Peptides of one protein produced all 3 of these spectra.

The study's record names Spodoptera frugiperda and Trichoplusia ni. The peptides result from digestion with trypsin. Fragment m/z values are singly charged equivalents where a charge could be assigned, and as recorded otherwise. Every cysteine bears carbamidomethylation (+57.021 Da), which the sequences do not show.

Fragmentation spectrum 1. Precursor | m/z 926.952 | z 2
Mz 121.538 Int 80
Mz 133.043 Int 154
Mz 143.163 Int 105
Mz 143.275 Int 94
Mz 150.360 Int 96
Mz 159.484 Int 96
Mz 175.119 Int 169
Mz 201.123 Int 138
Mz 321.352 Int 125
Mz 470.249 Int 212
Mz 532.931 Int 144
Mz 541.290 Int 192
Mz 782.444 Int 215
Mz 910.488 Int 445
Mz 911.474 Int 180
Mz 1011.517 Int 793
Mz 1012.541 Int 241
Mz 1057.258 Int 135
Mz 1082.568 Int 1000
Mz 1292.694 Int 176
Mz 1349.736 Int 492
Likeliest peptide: EVCDGPLATQQLAGTHR
Confidence: high
Annotation: immonium C(cam) at 133.043; y1 at 175.119; a2 at 201.123; y4 at 470.249; y5 at 541.290; y8 at 910.488; y9 at 1011.517; y10 at 1082.568; y12 at 1292.694; y13 at 1349.736

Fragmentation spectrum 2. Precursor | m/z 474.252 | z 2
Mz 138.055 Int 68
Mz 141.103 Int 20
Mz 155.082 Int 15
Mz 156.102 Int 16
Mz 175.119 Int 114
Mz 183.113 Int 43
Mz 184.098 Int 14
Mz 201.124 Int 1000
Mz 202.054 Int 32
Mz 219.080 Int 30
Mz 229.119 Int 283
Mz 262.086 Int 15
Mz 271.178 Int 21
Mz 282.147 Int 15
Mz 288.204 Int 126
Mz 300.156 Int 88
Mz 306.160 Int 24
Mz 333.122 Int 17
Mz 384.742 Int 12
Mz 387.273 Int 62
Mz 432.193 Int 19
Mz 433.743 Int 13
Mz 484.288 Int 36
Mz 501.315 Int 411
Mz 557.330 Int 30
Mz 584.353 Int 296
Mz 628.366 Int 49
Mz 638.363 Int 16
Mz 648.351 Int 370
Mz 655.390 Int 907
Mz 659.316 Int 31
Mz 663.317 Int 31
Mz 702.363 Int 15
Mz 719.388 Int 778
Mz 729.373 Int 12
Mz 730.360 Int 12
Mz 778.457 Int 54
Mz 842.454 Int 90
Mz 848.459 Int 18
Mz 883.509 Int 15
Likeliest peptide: DLAM[Oxidation]NVLR
Confidence: high
Annotation: y1 at 175.119; a2 at 201.124; internal-AM[Oxidation] at 219.080; b2 at 229.119; internal-M[Oxidation]N at 262.086; y2-NH3 at 271.178; b3-H2O at 282.147; y2 at 288.204; b3 at 300.156; internal-AM[Oxidation]N at 333.122; y3 at 387.273; internal-AM[Oxidation]NV at 432.193; y4-NH3 at 484.288; y4 at 501.315; y5-CH4SO at 584.353; y5 at 648.351; y6-CH4SO at 655.390; y6-NH3 at 702.363; y6 at 719.388

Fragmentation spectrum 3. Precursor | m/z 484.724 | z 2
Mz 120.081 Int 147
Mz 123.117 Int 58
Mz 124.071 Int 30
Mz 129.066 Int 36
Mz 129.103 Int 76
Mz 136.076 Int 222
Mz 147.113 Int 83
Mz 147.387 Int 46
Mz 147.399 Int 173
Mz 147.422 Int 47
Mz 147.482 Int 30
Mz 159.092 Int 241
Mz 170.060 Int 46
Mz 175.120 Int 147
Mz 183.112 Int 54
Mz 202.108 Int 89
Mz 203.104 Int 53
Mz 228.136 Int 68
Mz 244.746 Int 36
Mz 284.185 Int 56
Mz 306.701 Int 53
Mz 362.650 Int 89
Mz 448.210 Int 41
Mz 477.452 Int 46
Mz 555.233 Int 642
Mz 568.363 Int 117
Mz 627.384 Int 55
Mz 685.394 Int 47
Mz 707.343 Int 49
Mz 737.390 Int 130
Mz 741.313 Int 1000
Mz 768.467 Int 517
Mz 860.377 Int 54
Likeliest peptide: AGVWGCYR
Confidence: fairly high
Annotation: b2 at 129.066; immonium Y at 136.076; immonium W at 159.092; y1 at 175.120; b3 at 228.136; y5-NH3 2+ at 362.650; y4 at 555.233; y5 at 741.313

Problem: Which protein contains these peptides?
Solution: Fatty acid synthase (LOC113498344, A0A7E5W0P0, Trichoplusia ni).